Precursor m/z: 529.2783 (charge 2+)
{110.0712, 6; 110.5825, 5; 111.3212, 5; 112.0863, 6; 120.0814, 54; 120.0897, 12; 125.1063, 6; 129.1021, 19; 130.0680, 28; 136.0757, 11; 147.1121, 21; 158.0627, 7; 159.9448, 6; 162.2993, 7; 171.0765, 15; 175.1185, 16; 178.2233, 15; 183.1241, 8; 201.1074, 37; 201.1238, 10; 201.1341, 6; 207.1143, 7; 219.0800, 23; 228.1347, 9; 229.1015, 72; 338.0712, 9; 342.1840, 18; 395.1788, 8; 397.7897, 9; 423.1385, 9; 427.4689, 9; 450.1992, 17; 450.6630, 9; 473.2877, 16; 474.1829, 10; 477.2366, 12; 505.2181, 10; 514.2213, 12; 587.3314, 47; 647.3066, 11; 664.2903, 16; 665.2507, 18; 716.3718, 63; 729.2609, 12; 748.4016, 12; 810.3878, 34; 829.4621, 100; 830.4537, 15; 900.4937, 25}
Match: (+26)-MALENGGLAR
Est. probability: 85%
Runners-up: other - 15%
Precursor error: +3.2 ppm
Share of listed intensity explained: 49%
Bonds covered: 6 of 9
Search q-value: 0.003
Protein: Inter-alpha-trypsin inhibitor heavy chain H4 (ITIH4, Q3T052)
Protein positions: 430-439
Taxon: Bos taurus
Ion assignments: immonium R-17 = 112.0863, a1 = 130.0680, b1 = 158.0627, y1 = 175.1185, a2 = 201.1074, internal GGL = 228.1347, b2 = 229.1015, b3 = 342.1840, y5 = 473.2877, y6 = 587.3314, y7 = 716.3718, y8 = 829.4621, y9 = 900.4937

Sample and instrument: Sample species: Mus musculus. Recorded for this sample: strain: MIN6; material: small extracellular vesicles from beta cells; treatment: pro-inflammatory cytokines. For digestion, trypsin was used. Instrument: Orbitrap Fusion Lumos; fragmentation: HCD.